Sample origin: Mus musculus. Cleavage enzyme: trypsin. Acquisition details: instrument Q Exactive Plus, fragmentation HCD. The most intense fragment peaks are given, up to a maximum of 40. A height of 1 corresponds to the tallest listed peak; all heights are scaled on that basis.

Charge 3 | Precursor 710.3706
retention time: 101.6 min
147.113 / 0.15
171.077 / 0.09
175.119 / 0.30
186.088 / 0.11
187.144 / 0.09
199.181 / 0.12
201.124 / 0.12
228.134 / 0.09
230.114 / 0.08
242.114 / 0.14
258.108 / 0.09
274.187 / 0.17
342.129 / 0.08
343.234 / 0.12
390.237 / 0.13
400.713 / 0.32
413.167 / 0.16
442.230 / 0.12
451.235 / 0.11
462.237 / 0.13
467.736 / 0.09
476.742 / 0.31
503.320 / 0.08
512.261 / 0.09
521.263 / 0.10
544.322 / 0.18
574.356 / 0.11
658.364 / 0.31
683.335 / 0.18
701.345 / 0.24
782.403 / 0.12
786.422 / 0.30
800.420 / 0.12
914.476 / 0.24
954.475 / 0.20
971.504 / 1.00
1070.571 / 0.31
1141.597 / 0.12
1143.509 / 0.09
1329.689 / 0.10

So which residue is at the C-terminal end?
Arginine, i.e. R.

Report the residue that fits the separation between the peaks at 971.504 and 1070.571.
Difference 99.067, in line with valine (V) (residue mass 99.068).

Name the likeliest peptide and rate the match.
QETAASLVTSAVGQQNGNVVR
Match probability: 0.99
Other possibilities: none

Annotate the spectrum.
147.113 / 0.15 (?)
171.077 / 0.09 (?)
175.119 / 0.30 (y1)
186.088 / 0.11 (internal GQ)
187.144 / 0.09 (?)
199.181 / 0.12 (?)
201.124 / 0.12 (internal SL)
228.134 / 0.09 (internal AVG)
230.114 / 0.08 (a2)
242.114 / 0.14 (?)
258.108 / 0.09 (b2)
274.187 / 0.17 (y2)
342.129 / 0.08 (b3-NH3)
343.234 / 0.12 (?)
390.237 / 0.13 (?)
400.713 / 0.32 (?)
413.167 / 0.16 (b4-NH3)
442.230 / 0.12 (?)
451.235 / 0.11 (?)
462.237 / 0.13 (?)
467.736 / 0.09 (?)
476.742 / 0.31 (?)
503.320 / 0.08 (?)
512.261 / 0.09 (?)
521.263 / 0.10 (?)
544.322 / 0.18 (y5)
574.356 / 0.11 (?)
658.364 / 0.31 (y6)
683.335 / 0.18 (b7-H2O)
701.345 / 0.24 (b7)
782.403 / 0.12 (b8-H2O)
786.422 / 0.30 (y7)
800.420 / 0.12 (b8)
914.476 / 0.24 (y8)
954.475 / 0.20 (y9-NH3)
971.504 / 1.00 (y9)
1070.571 / 0.31 (y10)
1141.597 / 0.12 (?)
1143.509 / 0.09 (?)
1329.689 / 0.10 (y13)

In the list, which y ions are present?
y1, y2, y5, y6, y7, y8, y9, y10 and y13.